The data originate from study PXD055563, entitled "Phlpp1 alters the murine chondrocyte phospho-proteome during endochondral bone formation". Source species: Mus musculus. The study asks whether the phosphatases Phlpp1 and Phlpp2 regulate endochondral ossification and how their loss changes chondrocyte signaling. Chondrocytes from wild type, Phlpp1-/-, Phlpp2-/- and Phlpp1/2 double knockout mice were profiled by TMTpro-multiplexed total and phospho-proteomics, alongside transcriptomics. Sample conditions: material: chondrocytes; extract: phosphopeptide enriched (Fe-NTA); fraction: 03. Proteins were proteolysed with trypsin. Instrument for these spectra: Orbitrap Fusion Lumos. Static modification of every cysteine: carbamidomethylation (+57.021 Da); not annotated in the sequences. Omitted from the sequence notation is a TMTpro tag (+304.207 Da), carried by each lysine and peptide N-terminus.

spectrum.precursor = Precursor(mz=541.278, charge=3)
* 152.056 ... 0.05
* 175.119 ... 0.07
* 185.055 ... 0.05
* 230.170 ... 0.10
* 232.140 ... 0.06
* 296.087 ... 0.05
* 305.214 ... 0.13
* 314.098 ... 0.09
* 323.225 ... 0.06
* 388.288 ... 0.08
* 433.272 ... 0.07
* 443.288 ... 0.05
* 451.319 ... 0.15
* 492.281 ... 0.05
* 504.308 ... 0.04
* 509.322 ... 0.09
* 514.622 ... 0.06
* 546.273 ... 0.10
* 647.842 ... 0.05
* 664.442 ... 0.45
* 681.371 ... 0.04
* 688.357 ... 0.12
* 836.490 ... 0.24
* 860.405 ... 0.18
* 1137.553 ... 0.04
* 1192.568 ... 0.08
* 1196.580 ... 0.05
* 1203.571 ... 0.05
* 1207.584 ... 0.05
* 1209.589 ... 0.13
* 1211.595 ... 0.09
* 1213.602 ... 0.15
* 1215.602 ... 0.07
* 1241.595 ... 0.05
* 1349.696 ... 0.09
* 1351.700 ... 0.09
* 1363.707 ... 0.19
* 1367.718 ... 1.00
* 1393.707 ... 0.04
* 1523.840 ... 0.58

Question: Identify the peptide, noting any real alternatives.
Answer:
1) QAS[Phospho]DGDGRK, probability 99%

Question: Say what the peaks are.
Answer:
tag ion 305.214
b1 433.272
y1 451.319
b2 504.308
y3 664.442
b4-H3PO4 688.357
y5 836.490
b6-H3PO4 860.405

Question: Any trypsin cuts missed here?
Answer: The number of missed sites is 1: after R8.

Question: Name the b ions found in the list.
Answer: b1 and b2.

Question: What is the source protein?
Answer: Junctional cadherin 5-associated protein (Jcad, Q5DTX6), residues 191 to 199.

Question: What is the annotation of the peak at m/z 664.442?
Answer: m/z 664.442 represents y3, namely the last 3 residues (GRK), charge 1+.